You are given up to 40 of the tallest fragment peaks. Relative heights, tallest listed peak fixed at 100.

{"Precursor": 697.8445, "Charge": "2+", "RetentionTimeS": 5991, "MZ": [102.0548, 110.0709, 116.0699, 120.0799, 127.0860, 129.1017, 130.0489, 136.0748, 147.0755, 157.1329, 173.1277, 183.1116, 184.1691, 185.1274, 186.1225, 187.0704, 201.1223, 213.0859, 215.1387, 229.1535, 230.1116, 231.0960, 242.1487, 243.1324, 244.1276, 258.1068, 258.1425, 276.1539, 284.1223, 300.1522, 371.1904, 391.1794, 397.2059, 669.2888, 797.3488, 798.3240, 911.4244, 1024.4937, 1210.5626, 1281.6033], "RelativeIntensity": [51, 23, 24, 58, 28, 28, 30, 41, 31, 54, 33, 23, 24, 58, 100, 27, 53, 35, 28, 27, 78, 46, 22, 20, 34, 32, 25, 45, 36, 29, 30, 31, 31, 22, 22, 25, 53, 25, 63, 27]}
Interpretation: IAGELLEFMN[Deamidated]EK
Estimated probability: 99%
Chemical formula: C62H99N13O21S; Theoretical neutral mass: 1393.6799 Da; Error: -3.9 ppm; Bond coverage: 9 of 11; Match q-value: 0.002; Species: Blautia producta; Neutral mass: 1393.674 Da
Interpreted peaks:
102.0548 Imm-E
120.0799 Imm-F
129.1017 y(1)-H2O
157.1329 a(2)
185.1274 b(2)
242.1487 b(3)
258.1068 int. AGE
258.1425 y(2)-H2O
276.1539 y(2)
300.1522 int. GEL
371.1904 b(4)
391.1794 y(3)
669.2888 y(5)
798.3240 y(6)
911.4244 y(7)
1024.4937 y(8)
1210.5626 y(10)
1281.6033 y(11)

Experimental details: The sample material stems from Blautia producta ATCC 27340 = DSM 2950. Sample details: strain: DSM 2950; genome: CP039126; material: cells; time: exponential phase; medium: YCFA; extract: low-molecular-weight fraction, basic depletion (ACN/TEAB). Enzyme: trypsin. The fragments were produced by HCD.